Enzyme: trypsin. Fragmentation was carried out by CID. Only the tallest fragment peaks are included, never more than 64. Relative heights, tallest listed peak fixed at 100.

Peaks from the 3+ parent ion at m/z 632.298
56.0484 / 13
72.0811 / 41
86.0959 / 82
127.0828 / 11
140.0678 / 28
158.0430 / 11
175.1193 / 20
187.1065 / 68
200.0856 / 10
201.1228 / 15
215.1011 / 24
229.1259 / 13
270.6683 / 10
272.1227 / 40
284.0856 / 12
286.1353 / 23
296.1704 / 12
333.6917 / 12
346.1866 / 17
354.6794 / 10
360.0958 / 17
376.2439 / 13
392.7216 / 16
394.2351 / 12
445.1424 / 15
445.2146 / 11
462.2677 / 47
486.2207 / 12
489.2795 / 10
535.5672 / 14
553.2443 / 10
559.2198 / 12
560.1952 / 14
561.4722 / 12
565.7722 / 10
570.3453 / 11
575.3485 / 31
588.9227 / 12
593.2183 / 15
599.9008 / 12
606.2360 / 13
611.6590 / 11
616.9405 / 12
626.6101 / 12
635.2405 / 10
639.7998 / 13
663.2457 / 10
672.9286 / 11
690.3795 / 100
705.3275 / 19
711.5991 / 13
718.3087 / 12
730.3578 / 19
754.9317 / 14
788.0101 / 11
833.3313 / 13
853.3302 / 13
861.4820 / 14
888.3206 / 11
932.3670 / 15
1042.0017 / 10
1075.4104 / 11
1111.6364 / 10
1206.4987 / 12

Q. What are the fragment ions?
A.
175.1193 → y1 +R
462.2677 → y4 +SSL
575.3485 → y5 +L
690.3795 → y6 +D
639.7998 → y12 2+
705.3275 → y13 2+ +M
215.1011 → b2 +DV
286.1353 → b3 +A
486.2207 → b5 +EA
833.3313 → b8 +MES
187.1065 → a2
626.6101 → p-NH3 3+
201.1228 → int(LS)
272.1227 → int(AEA)
72.0811 → imm. V
86.0959 → imm. L/I

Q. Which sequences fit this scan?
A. DVAEAMESDSGIDLSSLR
Certainty: confident, 99%

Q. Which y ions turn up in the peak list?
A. y1, y4, y5, y6, y12 and y13.

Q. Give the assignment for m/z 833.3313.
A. At m/z 833.3313 the ion is b8, which denotes the first 8 residues (DVAEAMES), charge 1+.